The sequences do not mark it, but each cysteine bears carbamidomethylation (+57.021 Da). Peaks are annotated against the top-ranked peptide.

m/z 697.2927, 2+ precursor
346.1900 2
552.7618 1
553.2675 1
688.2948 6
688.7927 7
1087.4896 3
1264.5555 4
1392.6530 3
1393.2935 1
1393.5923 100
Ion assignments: 688.79 (p-H2O++ isotope), 688.29 (p-H2O++), 1264.56 (y12), 1087.49 (y11-NH3), 346.19 (y4), 553.27 (y11++ isotope), 552.76 (y11++)
Interpretation: ECPSESSRDGGGR - probable, 90%
Mods: only the fixed ones
Explained intensity: 19%
Bonds covered: 3 of 12
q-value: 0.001
Observed mass: 1392.571 Da
Stretches of unproven order: P3-D9, G10-R13

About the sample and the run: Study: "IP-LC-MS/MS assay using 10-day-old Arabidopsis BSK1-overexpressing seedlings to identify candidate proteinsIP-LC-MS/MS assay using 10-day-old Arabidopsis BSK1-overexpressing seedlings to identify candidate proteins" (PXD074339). Species sampled: Arabidopsis thaliana. Sample details: material: seedlings; time: 10 days; extract: anti-GFP immunoprecipitation. Digested with trypsin. Recorded with CID fragmentation (instrument: timsTOF Pro).